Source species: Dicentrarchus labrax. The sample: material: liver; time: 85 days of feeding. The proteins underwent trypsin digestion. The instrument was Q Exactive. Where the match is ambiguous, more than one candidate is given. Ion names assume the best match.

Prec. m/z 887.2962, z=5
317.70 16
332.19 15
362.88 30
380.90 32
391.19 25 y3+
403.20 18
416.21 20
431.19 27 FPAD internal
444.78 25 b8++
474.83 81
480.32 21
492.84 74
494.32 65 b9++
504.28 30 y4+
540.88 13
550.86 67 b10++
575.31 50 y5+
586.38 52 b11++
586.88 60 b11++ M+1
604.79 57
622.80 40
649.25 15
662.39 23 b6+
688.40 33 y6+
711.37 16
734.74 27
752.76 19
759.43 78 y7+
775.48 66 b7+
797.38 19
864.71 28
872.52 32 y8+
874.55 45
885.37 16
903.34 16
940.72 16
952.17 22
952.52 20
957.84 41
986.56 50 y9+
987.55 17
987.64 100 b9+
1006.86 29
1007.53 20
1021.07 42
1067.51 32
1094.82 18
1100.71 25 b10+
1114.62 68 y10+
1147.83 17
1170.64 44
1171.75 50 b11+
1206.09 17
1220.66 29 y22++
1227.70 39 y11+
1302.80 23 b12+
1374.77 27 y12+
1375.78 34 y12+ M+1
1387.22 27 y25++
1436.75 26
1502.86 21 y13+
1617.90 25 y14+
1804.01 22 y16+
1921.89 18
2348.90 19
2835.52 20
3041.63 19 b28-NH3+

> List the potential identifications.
{"ILAHNIILVLAMLFPADFTAEVHVSVDKFLQNLALALSER": "firm, 99%"}

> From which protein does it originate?
Globin domain-containing protein (LOC127357144, A0A8P4KR17), residues 116 to 155.

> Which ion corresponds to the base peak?
m/z 987.64 is assigned as b9+, that is, the first 9 residues (ILAHNIILV), charge 1+.

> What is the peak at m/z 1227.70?
The peak at m/z 1227.70 is the ion y11+, which here means the last 11 residues (LQNLALALSER), charge 1+.

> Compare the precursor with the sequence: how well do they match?
That is an error of +1.2 ppm, since the calculated m/z is 887.2951.